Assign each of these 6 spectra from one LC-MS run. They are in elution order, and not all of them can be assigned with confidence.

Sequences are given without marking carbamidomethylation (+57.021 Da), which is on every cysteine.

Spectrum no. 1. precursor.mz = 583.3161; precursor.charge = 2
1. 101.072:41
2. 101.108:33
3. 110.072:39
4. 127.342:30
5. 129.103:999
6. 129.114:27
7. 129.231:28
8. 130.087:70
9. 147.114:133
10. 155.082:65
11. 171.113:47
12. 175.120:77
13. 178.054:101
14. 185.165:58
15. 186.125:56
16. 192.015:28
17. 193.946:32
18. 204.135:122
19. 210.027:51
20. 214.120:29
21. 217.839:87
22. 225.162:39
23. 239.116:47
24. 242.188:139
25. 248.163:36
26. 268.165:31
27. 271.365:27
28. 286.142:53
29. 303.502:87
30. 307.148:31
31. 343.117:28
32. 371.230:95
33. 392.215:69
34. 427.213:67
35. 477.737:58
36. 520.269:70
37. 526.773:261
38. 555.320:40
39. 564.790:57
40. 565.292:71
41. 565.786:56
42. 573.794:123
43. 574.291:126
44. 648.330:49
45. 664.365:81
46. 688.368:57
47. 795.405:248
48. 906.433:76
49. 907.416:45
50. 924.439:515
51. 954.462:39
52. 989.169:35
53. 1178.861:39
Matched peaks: 147.11: y1; 204.14: y2; 392.22: y4; 520.27: y5; 648.33: y6; 795.41: y7; 924.44: y8; 526.77: y9 2+; 242.19: b2; 371.23: b3; 129.10: y1-H2O; 130.09: y1-NH3; 186.13: y2-H2O; 906.43: y8-H2O; 907.42: y8-NH3; 225.16: b2-NH3; 101.07: imm. Q; 101.11: imm. K
Ranking:
  LKEFQQSTGK | very strong, 99%

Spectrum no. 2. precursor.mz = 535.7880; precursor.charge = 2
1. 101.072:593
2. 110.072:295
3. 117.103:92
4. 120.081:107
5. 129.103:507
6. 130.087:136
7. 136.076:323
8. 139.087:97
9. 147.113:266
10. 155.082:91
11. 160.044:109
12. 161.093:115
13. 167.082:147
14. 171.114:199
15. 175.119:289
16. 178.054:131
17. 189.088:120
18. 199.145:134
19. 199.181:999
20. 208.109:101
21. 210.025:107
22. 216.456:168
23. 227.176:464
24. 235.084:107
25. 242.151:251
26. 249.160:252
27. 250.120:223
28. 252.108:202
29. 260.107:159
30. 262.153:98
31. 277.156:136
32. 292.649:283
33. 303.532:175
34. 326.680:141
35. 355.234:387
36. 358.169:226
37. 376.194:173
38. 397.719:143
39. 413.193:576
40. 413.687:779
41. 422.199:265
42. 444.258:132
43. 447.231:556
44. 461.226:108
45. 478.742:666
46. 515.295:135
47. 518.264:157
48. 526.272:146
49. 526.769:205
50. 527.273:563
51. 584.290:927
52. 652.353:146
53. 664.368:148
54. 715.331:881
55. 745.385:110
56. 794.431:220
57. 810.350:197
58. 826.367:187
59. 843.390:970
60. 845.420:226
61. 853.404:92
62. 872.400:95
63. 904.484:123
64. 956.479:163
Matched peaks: 175.12: y1; 262.15: y2; 376.19: y3; 447.23: y4; 584.29: y5; 292.65: y5 2+; 715.33: y6; 358.17: y6 2+; 843.39: y7; 422.20: y7 2+; 956.48: y8; 478.74: y8 2+; 227.18: b2; 355.23: b3; 826.37: y7-NH3; 413.19: y7-H2O 2+; 413.69: y7-NH3 2+; 199.18: a2; 526.27: precursor-H2O 2+; 526.77: precursor-NH3 2+; 242.15: int LQ; 260.11: int QM; 101.07: imm. Q; 110.07: imm. H; 527.27: precursor-NH3 2+ isotope
Ranking:
  ILQMHANSR via the M+1 peak | strong, 90%

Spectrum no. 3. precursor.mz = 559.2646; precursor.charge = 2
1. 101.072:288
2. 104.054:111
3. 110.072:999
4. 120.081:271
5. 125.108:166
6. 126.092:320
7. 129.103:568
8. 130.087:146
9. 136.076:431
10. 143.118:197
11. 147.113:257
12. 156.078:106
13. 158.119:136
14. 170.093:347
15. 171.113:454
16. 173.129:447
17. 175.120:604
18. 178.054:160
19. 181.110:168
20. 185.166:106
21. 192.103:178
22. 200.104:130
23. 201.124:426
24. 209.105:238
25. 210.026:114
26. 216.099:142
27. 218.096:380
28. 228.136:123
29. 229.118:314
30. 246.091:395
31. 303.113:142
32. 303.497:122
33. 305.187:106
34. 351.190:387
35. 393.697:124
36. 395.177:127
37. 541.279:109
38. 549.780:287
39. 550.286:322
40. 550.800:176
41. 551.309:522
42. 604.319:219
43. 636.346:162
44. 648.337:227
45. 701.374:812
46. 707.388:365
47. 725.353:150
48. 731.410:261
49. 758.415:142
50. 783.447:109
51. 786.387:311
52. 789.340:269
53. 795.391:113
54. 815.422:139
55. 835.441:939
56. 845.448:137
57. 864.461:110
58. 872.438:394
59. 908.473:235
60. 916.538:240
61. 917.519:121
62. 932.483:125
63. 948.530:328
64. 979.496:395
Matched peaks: 175.12: y1; 604.32: y5; 701.37: y6; 351.19: y6 2+; 815.42: y7; 872.44: y8; 246.09: b2; 303.11: b3; 218.10: a2; 104.05: imm. M; 120.08: imm. F
Ranking:
  NMGNPPFANR | moderate, 80%
  other | very weak, 20%

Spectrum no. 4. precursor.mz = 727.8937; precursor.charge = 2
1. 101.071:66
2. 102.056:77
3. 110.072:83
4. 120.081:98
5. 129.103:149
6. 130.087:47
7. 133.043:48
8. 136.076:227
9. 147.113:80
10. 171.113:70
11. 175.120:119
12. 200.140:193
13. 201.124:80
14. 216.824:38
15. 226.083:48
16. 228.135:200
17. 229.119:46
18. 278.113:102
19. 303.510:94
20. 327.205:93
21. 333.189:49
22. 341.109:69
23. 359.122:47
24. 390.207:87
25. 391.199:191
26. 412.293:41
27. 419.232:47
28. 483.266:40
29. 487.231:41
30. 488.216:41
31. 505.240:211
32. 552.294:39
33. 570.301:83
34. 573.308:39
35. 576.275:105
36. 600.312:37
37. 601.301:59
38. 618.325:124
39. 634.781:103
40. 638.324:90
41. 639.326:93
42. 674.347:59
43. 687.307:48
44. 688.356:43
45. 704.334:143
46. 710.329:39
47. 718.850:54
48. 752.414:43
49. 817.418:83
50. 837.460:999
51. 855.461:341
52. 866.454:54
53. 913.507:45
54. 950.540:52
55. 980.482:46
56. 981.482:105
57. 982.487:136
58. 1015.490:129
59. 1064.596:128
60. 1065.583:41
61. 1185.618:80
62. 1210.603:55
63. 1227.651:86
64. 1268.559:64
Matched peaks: 175.12: y1; 483.27: y4; 570.30: y5; 837.46: y8; 419.23: y8 2+; 950.54: y9; 1064.60: y10; 1227.65: y11; 228.14: b2; 391.20: b3; 505.24: b4; 618.33: b5; 552.29: y5-H2O; 487.23: b4-H2O; 488.22: b4-NH3; 600.31: b5-H2O; 601.30: b5-NH3; 200.14: a2; 171.11: int AV; 278.11: int YN; 136.08: imm. Y
Ranking:
  NLYNIPAVSPNPR | very strong, 98%

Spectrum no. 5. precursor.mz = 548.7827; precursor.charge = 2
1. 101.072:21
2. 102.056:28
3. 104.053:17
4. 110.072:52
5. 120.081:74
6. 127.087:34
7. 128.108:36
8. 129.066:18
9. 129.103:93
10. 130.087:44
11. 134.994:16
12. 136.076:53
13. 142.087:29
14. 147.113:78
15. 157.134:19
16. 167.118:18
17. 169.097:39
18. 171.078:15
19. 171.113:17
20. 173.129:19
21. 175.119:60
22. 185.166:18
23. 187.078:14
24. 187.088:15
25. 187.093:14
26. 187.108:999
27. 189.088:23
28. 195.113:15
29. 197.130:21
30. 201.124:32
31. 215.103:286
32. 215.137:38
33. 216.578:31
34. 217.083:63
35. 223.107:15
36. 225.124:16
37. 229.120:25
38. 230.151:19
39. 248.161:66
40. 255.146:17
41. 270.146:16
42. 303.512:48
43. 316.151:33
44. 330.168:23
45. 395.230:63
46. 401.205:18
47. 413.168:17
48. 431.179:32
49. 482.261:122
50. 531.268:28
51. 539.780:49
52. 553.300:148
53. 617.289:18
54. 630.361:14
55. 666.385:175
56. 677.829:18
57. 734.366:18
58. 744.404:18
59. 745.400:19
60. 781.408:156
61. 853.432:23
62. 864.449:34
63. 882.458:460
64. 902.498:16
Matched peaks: no assignments
Ranking: no confident match

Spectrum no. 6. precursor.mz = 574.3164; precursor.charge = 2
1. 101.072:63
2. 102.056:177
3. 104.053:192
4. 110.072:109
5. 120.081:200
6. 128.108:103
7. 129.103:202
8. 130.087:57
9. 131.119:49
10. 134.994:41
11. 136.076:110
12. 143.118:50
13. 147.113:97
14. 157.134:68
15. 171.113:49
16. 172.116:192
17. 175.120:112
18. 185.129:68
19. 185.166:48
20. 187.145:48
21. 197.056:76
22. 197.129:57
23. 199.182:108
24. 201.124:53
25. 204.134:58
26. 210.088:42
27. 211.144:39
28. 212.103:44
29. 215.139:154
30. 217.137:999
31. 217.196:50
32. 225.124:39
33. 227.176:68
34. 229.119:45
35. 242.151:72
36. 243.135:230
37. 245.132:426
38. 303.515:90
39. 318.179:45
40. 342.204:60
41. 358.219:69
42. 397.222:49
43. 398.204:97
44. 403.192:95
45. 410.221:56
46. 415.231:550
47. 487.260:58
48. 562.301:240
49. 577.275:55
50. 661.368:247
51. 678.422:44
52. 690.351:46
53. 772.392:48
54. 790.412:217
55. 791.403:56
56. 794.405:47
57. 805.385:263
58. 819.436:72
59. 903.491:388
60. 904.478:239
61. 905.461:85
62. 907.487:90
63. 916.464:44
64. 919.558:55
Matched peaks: no assignments
Ranking: not identified

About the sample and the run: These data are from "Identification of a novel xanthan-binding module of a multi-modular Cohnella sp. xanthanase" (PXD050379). organism=Cohnella sp. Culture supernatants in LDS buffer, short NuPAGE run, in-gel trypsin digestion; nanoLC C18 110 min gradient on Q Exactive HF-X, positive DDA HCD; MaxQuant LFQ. Digestion protease: trypsin. The experiment used HCD for fragmentation.